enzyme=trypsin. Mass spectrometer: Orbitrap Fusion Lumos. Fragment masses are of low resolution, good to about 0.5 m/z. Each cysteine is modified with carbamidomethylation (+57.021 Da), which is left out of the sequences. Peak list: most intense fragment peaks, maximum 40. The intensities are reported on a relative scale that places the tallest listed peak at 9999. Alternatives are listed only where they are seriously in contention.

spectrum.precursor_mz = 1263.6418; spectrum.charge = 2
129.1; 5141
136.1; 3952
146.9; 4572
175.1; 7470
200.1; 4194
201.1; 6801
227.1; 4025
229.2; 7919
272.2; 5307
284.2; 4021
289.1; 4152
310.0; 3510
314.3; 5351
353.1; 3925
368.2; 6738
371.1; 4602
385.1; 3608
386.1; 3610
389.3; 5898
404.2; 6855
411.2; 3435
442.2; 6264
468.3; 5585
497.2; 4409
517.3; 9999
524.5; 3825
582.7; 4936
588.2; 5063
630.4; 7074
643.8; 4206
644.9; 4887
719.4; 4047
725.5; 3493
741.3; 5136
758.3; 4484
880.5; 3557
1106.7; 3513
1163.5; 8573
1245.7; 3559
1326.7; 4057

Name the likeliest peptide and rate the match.
#1 DLAQCVAISNQYGPEHLIIQTR	99%

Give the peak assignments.
m/z 517.3: y(4)
m/z 1163.5: y(10)
m/z 175.1: y(1)
m/z 630.4: y(5)
m/z 404.2: y(3)
m/z 201.1: a(2)
m/z 272.2: a(3)
m/z 741.3: b(7)-NH3
m/z 588.2: b(5)
m/z 758.3: b(7)
m/z 1326.7: y(11)
m/z 136.1: Imm-Y
m/z 880.5: y(7)
m/z 1106.7: y(9)
m/z 411.2: b(4)-NH3